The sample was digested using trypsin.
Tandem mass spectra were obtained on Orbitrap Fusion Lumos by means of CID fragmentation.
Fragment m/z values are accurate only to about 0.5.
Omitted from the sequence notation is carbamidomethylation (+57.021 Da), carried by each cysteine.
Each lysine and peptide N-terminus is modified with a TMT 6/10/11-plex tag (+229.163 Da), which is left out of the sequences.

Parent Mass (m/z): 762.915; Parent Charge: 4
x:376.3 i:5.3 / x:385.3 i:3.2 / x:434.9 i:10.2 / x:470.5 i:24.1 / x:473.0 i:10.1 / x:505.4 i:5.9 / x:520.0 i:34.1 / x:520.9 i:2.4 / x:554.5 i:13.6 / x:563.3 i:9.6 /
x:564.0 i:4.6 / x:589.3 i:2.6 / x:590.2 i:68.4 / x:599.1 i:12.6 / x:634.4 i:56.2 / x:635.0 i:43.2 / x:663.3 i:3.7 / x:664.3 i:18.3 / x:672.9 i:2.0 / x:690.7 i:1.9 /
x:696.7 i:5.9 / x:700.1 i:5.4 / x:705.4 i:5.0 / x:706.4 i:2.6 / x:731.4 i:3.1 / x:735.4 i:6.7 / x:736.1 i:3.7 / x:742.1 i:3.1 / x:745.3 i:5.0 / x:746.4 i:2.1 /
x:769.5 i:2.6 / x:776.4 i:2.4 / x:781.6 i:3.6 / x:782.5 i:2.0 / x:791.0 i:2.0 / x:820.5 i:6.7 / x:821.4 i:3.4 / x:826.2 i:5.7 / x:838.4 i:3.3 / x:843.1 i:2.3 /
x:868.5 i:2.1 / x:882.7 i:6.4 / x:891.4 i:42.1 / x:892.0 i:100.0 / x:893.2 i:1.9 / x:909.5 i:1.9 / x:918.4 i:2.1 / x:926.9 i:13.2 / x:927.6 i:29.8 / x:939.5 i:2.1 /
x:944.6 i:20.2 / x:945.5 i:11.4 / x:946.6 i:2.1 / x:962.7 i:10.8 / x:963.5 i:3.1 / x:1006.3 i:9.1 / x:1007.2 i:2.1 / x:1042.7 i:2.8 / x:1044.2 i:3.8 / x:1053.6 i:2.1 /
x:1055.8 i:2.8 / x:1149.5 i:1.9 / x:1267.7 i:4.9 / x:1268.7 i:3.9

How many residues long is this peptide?
Residue count: 31.

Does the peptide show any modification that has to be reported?
No modification to report.

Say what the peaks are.
376.3 y1 +K; 505.4 y2 +E; 634.4 y3 +E; 705.4 y4 +A; 776.4 y5 +A; 944.6 y7 +PA; 473.0 y7²⁺; 843.1 y17²⁺; 891.4 y18²⁺ +P; 926.9 y19²⁺ +A; 962.7 y20²⁺ +A; 1006.3 y21²⁺ +S; 1055.8 y22²⁺ +V; 769.5 b7; 868.5 b8 +V; 434.9 b8²⁺; 939.5 b9 +A; 470.5 b9²⁺; 520.0 b10²⁺ +V; 563.3 b11²⁺ +S; 599.1 b12²⁺ +A; 1267.7 b13 +A; 706.4 y4 M+1

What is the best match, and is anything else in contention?
SVPAGGAVAVSAAPGSAAPAAGSAPAAAEEK
Confidence in the match: 99%

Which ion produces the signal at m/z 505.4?
The ion at m/z 505.4 is y2, corresponding to the last 2 residues (EK), charge 1+.

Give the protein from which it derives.
Large ribosomal subunit protein P2 (RPLP2, P05387), residues 64 to 94.